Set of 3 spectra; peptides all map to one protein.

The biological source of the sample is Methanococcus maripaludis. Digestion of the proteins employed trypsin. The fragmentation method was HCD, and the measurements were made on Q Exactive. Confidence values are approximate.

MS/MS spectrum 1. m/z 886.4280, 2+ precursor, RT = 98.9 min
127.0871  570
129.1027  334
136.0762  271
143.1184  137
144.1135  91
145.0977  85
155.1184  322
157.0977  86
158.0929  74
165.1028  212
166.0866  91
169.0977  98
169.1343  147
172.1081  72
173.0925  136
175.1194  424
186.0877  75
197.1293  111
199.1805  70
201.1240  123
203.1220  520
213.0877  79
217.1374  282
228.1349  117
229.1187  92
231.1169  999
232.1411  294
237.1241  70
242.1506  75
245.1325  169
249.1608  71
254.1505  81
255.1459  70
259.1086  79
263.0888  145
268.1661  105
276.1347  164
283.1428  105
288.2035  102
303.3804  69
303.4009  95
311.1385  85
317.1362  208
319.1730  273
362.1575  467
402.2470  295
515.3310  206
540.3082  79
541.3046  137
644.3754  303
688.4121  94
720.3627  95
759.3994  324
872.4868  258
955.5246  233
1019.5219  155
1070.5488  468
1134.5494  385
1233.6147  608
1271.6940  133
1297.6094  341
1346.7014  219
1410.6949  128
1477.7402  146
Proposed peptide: VMMLYDM(+15.99)LDELGIGR
Estimated confidence: high, 99%
Explained peaks: 175.1194 = y1, 232.1411 = y2, 402.2470 = y4, 515.3310 = y5, 644.3754 = y6, 759.3994 = y7, 872.4868 = y8, 1019.5219 = y9, 1134.5494 = y10, 1297.6094 = y11, 1410.6949 = y12, 231.1169 = b2, 362.1575 = b3, 158.0929 = y1-NH3, 955.5246 = y9-CH4SO, 1070.5488 = y10-CH4SO, 1233.6147 = y11-CH4SO, 1346.7014 = y12-CH4SO, 1477.7402 = y13-CH4SO, 203.1220 = a2, 201.1240 = internal LD-CO, 217.1374 = internal ML-CO, 228.1349 = internal GIG, 229.1187 = internal LD, 245.1325 = internal ML, 263.0888 = internal MM, 136.0762 = immonium Y

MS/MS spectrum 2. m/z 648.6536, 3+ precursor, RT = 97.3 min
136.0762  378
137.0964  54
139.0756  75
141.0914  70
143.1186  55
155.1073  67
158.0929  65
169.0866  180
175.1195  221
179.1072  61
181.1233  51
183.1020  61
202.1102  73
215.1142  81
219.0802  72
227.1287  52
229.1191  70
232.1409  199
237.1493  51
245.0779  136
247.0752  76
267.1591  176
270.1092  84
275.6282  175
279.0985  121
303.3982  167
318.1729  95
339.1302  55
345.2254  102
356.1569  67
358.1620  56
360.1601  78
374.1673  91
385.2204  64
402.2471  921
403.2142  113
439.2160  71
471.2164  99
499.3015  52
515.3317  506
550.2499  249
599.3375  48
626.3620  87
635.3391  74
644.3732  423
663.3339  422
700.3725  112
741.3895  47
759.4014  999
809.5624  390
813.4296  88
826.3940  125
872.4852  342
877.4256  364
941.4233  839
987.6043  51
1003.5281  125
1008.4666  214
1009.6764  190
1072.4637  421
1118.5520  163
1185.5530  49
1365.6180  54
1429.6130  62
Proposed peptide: RVM(+15.99)M(+15.99)LYDMLDELGIGR
Estimated confidence: high, 99%
Explained peaks: 175.1195 = y1, 232.1409 = y2, 345.2254 = y3, 402.2471 = y4, 515.3317 = y5, 644.3732 = y6, 759.4014 = y7, 872.4852 = y8, 1003.5281 = y9, 1118.5520 = y10, 403.2142 = b3, 202.1102 = b3(2+), 550.2499 = b4, 275.6282 = b4(2+), 663.3339 = b5, 826.3940 = b6, 941.4233 = b7, 471.2164 = b7(2+), 1072.4637 = b8, 1185.5530 = b9, 1429.6130 = b11, 158.0929 = y1-NH3, 215.1142 = y2-NH3, 385.2204 = y4-NH3, 626.3620 = y6-H2O, 741.3895 = y7-H2O, 599.3375 = b5-CH4SO, 877.4256 = b7-CH4SO, 1008.4666 = b8-CH4SO, 1365.6180 = b11-CH4SO, 635.3391 = a5, 219.0802 = internal DM-CO, 229.1191 = internal LD, 245.0779 = internal DE, 247.0752 = internal DM, 279.0985 = internal YD, 358.1620 = internal LDE, 360.1601 = internal DML, 136.0762 = immonium Y

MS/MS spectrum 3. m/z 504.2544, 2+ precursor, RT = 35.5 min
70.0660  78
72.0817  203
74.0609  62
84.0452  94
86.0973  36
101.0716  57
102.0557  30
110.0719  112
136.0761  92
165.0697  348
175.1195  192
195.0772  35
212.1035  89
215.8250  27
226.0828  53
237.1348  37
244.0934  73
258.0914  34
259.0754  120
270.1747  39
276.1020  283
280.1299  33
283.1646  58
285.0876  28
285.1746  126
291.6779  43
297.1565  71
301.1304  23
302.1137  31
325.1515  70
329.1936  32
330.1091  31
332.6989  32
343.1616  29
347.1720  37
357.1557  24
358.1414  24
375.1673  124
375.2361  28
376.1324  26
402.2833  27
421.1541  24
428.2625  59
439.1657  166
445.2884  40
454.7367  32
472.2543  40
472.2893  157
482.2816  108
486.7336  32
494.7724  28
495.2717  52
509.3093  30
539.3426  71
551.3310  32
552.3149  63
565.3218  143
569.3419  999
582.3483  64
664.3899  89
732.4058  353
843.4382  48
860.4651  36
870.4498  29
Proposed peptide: M(+15.99)QYPPSIR
Estimated confidence: high, 99%
Explained peaks: 175.1195 = y1, 375.2361 = y3, 472.2893 = y4, 569.3419 = y5, 285.1746 = y5(2+), 732.4058 = y6, 860.4651 = y7, 276.1020 = b2, 439.1657 = b3, 551.3310 = y5-H2O, 552.3149 = y5-NH3, 843.4382 = y7-NH3, 212.1035 = b2-CH4SO, 258.0914 = b2-H2O, 259.0754 = b2-NH3, 375.1673 = b3-CH4SO, 421.1541 = b3-H2O, 472.2543 = parent-CH4SO(2+), 70.0660 = immonium P, 84.0452 = immonium Q-NH3, 86.0973 = immonium L/I, 101.0716 = immonium Q, 136.0761 = immonium Y

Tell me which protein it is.
Hydrogenase iron-sulfur subunit (vhcD, A0A2L1C8B3).

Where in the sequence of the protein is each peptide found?
MQYPPSIR (30-37), RVMMLYDMLDELGIGR (85-100), VMMLYDMLDELGIGR (86-100).

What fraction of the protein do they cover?
Coverage 17% (24/140 residues).